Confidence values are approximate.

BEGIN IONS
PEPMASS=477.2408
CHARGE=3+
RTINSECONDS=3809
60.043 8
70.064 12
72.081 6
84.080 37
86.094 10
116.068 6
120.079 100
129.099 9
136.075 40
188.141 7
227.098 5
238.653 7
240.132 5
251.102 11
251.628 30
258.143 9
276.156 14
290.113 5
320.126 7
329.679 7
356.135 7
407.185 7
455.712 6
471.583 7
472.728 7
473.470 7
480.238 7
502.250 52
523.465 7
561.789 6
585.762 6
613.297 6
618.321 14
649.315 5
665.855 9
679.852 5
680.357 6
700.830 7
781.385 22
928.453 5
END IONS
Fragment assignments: 70.064 (imm(P)), 84.080 (imm(K-17)), 86.094 (imm(L/I)), 120.079 (imm(F)), 136.075 (imm(Y)), 251.628 (y4(2+)), 258.143 (y2-18), 276.156 (y2), 502.250 (y4), 585.762 (y10-18(2+)), 618.321 (b6), 649.315 (y5), 781.385 (b7), 928.453 (b8)
Likeliest peptide: KLGFGDYFPEEK
Chance of being right: 0.90
Modifications: none; Precursor mass error: +5.6 ppm; Intensity explained: 67%; Bonds covered: 4 of 11; Species: Haloferax mediterranei; Observed mass: 1428.701 Da; Residues the ladder does not order: K1-D6, P9-E10, E11-K12

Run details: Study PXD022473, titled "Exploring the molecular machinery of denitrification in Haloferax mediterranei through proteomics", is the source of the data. The sample originates from Haloferax mediterranei ATCC 33500. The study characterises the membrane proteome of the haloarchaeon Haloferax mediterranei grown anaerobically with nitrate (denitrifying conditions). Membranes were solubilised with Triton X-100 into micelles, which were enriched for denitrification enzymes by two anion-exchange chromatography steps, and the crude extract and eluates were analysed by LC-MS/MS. Recorded for this sample: strain: R-4 (ATCC 33500); material: membrane fraction (detergent micelles); genotype: wild type; treatment: anaerobic with 50 mM nitrate (denitrifying); time: 6 days anaerobic incubation; medium: 20% salt water with 0.5% yeast extract; extract: Triton X-100 solubilised membrane proteins; method: reversed-phase peptide LC, positive ESI QTOF, Auto MS/MS. Cleavage enzyme: trypsin. Fragmentation | CID.